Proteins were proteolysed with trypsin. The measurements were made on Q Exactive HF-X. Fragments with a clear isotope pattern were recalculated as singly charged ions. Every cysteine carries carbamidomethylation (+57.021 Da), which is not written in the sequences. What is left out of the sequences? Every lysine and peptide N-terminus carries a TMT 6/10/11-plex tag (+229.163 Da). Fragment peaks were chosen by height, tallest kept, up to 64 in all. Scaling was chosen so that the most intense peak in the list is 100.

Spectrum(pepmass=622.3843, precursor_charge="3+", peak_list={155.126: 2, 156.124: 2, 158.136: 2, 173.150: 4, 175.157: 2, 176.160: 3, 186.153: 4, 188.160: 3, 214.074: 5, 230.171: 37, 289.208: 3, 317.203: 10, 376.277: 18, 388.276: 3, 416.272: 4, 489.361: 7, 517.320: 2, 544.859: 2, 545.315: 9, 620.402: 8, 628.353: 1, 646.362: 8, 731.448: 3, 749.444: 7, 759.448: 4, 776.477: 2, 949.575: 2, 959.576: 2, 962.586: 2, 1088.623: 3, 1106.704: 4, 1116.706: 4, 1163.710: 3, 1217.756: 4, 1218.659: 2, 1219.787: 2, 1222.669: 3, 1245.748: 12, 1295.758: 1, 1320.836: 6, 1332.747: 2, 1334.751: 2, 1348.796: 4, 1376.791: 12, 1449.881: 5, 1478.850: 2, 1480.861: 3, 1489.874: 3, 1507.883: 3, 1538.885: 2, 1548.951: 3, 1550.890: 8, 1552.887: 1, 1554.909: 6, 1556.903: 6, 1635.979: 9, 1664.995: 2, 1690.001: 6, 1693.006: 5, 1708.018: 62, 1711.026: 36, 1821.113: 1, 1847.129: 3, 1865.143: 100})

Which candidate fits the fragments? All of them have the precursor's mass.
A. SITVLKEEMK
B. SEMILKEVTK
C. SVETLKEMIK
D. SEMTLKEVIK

C
How many b and y ions does each candidate match? 4 for A, 4 for B, 18 for C and 6 for D.

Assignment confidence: 0.99
Identified fragments: 230.171 (tag ion); 289.208 (a1); 317.203 (b1); 376.277 (y1); 388.276 (a2); 416.272 (b2); 489.361 (y2); 517.320 (a3); 545.315 (b3); 620.402 (y3); 628.353 (b4-H2O); 646.362 (b4); 731.448 (a5); 749.444 (y4); 759.448 (b5); 1106.704 (y5); 1116.706 (b6); 1217.756 (a7); 1219.787 (y6); 1245.748 (b7); 1320.836 (y7); 1348.796 (a8); 1376.791 (b8); 1449.881 (y8); 1489.874 (b9); 1548.951 (y9); 1865.143 (parent)